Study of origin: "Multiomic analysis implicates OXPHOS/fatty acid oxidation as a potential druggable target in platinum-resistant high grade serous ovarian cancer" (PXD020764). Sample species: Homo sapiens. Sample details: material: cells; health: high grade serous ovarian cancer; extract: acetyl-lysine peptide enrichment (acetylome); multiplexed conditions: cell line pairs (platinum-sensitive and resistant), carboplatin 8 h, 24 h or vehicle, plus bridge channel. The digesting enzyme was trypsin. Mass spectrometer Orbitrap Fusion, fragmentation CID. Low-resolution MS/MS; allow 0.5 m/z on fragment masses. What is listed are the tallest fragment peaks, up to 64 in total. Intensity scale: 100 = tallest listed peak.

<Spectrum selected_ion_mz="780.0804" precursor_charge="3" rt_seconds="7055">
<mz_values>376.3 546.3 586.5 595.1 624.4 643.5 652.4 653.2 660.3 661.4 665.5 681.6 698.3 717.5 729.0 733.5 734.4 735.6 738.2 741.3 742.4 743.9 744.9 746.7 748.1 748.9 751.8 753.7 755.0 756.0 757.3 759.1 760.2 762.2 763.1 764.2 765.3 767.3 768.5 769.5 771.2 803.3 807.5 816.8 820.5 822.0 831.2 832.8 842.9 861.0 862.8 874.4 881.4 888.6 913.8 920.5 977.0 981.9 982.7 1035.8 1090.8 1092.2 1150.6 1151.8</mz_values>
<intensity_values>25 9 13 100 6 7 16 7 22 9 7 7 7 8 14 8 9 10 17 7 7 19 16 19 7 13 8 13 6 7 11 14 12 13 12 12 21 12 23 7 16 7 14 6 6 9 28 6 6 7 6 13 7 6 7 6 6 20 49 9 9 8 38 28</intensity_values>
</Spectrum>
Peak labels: y1 (376.3), y2 (546.3), y3 (660.3), y5 (874.4), y8++ (595.1), y9++ (652.4), b5 (807.5), b8 (1150.6), b9++ (624.4), y15++ or b15++ (981.9), y3 iso1 (661.4)
Rank 1: [TMT6plex]-FMADIDLDPGC[Carbamidomethyl]TLNK[Acetyl]K[TMT6plex] (probable, 90%)
Modified residues: a TMT 6/10/11-plex tag on the N-terminus, carbamidomethylation on C11, acetylation on K15 and a TMT 6/10/11-plex tag on K16
Matched intensity: 31%
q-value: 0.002
From protein: Threonine--tRNA ligase 1, cytoplasmic (TARS1, P26639)
Species: Homo sapiens
Residues whose order the peaks leave open: F1-I5, D6-L7, G10-C11, T12-L13